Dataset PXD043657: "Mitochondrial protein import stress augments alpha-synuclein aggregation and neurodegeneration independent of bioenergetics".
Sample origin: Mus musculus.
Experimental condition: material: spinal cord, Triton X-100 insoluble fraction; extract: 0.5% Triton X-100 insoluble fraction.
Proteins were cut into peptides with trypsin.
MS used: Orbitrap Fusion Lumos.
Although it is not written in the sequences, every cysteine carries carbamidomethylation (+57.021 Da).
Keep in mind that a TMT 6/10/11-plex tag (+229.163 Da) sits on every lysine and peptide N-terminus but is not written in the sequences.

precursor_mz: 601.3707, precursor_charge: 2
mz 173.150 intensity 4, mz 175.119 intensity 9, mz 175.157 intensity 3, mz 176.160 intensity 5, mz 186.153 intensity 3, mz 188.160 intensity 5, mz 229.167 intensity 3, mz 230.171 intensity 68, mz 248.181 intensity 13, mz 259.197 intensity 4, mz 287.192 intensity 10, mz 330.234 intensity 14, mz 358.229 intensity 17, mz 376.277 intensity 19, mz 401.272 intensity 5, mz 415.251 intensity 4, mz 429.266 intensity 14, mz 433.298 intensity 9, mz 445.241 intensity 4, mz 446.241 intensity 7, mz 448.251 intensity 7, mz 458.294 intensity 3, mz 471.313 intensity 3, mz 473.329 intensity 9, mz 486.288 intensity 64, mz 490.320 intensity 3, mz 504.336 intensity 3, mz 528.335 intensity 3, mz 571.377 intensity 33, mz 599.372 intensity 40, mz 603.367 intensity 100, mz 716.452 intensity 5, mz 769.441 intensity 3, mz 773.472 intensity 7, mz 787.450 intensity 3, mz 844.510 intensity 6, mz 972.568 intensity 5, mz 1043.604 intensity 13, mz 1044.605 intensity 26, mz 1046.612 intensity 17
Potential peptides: {"GAAGIP(ox)GGK": 0.90}
Modified residues: oxidation on P6
Formula: C47[13C]8H94N12[15N]2O15
Bond coverage: 8 of 8
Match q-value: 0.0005
Source protein: Collagen alpha-2(I) chain (Col1a2, Q01149)
Organism: Mus musculus
Interpreted peaks:
mz 173.150 intensity 4 ?, mz 175.119 intensity 9 ?, mz 175.157 intensity 3 ?, mz 176.160 intensity 5 ?, mz 186.153 intensity 3 ?, mz 188.160 intensity 5 ?, mz 229.167 intensity 3 ?, mz 230.171 intensity 68 tag ion, mz 248.181 intensity 13 ?, mz 259.197 intensity 4 a1, mz 287.192 intensity 10 b1, mz 330.234 intensity 14 a2, mz 358.229 intensity 17 b2, mz 376.277 intensity 19 y1, mz 401.272 intensity 5 a3, mz 415.251 intensity 4 ?, mz 429.266 intensity 14 b3, mz 433.298 intensity 9 y2, mz 445.241 intensity 4 ?, mz 446.241 intensity 7 ?, mz 448.251 intensity 7 ?, mz 458.294 intensity 3 a4, mz 471.313 intensity 3 ?, mz 473.329 intensity 9 ?, mz 486.288 intensity 64 b4, mz 490.320 intensity 3 y3, mz 504.336 intensity 3 ?, mz 528.335 intensity 3 ?, mz 571.377 intensity 33 a5, mz 599.372 intensity 40 b5, mz 603.367 intensity 100 y4, mz 716.452 intensity 5 y5, mz 769.441 intensity 3 b7, mz 773.472 intensity 7 y6, mz 787.450 intensity 3 ?, mz 844.510 intensity 6 y7, mz 972.568 intensity 5 ?, mz 1043.604 intensity 13 ?, mz 1044.605 intensity 26 ?, mz 1046.612 intensity 17 ?